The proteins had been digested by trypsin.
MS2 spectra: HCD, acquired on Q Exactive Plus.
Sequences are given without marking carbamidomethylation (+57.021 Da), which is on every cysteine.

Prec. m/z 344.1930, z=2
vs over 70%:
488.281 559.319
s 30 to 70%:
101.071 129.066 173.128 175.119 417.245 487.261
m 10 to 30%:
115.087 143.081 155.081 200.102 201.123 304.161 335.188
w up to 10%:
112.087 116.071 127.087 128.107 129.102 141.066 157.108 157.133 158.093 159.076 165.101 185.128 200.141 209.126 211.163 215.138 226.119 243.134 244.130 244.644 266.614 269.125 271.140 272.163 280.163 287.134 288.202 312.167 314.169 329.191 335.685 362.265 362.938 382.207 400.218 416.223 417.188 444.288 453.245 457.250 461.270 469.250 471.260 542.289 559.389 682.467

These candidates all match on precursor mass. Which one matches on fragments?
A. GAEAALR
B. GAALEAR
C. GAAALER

Choice C, GAAALER. Matched ions (b and y): 5 for A, 7 for B and 10 for C.

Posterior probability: 99%
Peak annotations: 175.119 [y1], 304.161 [y2], 417.245 [y3], 488.281 [y4], 244.644 [y4(2+)], 559.319 [y5], 280.163 [y5(2+)], 129.066 [b2], 200.102 [b3], 271.140 [b4], 157.108 [y1-H2O], 158.093 [y1-NH3], 287.134 [y2-NH3], 400.218 [y3-NH3], 471.260 [y4-NH3], 542.289 [y5-NH3], 101.071 [a2], 335.188 [precursor-H2O(2+)], 115.087 [internal AA-CO], 143.081 [internal AA], 157.133 [internal AL-CO], 185.128 [internal AL], 215.138 [internal LE-CO], 243.134 [internal LE], 314.169 [internal ALE], 112.087 [imm(R-NH3)]